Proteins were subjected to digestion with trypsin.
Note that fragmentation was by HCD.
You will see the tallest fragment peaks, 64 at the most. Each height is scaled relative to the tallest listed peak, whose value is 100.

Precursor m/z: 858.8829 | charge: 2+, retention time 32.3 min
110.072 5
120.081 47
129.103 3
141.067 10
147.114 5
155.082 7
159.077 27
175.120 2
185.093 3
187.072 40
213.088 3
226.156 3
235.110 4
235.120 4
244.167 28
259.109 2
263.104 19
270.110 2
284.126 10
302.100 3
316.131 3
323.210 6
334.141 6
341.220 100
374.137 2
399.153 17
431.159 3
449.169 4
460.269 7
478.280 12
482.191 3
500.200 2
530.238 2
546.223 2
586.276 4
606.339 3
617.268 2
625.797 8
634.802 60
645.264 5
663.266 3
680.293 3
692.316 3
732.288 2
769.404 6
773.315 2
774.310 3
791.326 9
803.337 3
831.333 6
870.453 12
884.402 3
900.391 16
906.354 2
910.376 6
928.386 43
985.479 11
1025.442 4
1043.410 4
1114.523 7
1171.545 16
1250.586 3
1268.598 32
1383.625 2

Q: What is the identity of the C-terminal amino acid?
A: K, that is, lysine.

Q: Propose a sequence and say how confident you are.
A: GEFDPGQ[Deamidated]DTYQHPPK, 0.99

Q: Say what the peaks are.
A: 341.220 (y3) | 634.802 (y11^2+) | 120.081 (immonium F) | 187.072 (b2) | 1268.598 (y11) | 244.167 (y2) | 159.077 (a2) | 263.104 (FD internal) | 399.153 (DPGQ[Deamidated] internal) | 1171.545 (y10) | 478.280 (y4) | 870.453 (y7) | 985.479 (y8) | 284.126 (PGQ[Deamidated] internal) | 625.797 (y11-H2O^2+) | 155.082 (PG internal) | 460.269 (y4-H2O) | 1114.523 (y9) | 334.141 (b3) | 323.210 (y3-H2O) | 769.404 (y6) | 110.072 (immonium H) | 147.114 (y1) | 449.169 (b4) | 235.120 (HP internal) | 235.110 (FD-CO internal) | 586.276 (y10^2+) | 226.156 (y2-H2O) | 302.100 (GQ[Deamidated]D internal) | 606.339 (y5) | 692.316 (y12^2+) | 431.159 (b4-H2O) | 213.088 (DP internal) | 185.093 (DP-CO internal) | 316.131 (b3-H2O) | 1250.586 (y11-H2O) | 129.103 (y1-H2O) | 663.266 (PGQ[Deamidated]DTY internal) | 1383.625 (y12) | 530.238 (TYQH internal) | 270.110 (DPG internal) | 500.200 (PGQ[Deamidated]DT internal) | 546.223 (b5) | 732.288 (b7)

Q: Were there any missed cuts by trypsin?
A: The peptide contains none.

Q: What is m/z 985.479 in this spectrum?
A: That peak, m/z 985.479, is y8: the last 8 residues (DTYQHPPK), charge 1+.

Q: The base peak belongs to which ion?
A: Ion: y3. m/z: 341.220. Corresponds to the last 3 residues (PPK), charge 1+.